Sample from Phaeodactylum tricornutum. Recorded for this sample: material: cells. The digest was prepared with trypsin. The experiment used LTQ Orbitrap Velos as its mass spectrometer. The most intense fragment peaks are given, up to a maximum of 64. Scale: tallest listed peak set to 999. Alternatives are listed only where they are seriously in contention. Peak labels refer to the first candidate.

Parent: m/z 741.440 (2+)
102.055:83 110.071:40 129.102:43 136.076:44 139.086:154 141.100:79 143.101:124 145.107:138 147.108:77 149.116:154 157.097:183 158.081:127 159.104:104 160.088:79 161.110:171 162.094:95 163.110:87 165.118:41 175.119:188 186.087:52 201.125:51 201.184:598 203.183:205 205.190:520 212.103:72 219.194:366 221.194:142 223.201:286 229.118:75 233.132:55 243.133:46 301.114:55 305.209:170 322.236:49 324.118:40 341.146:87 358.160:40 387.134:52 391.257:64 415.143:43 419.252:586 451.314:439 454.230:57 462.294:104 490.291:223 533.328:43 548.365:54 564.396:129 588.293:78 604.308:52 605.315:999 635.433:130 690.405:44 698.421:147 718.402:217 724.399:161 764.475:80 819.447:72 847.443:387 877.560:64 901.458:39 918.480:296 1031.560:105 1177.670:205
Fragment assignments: [(102.055, "imm E"), (229.118, "internal DI"), (243.133, "internal IE"), (305.209, "cleaved tag"), (358.160, "internal DIE"), (391.257, "a1"), (419.252, "b1"), (451.314, "y1"), (462.294, "a2"), (490.291, "b2"), (564.396, "y2"), (588.293, "b3-17"), (605.315, "b3"), (635.433, "y3"), (690.405, "a4"), (718.402, "b4"), (764.475, "y4"), (819.447, "a5"), (847.443, "b5"), (877.560, "y5"), (901.458, "b6-17"), (918.480, "b6"), (1031.560, "b7")]
Best candidate: (itraq8)-NADIEALK(itraq8) [confident, 99%]
Formula: C51[13C]14H112N16[15N]2O20; Monoisotopic mass: 1480.8711 Da; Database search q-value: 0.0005; Protein: Serine hydroxymethyltransferase (PTTT1_LOCUS44092, A0A8J9TKJ8); Location: 429-436; Residues the ladder does not order: none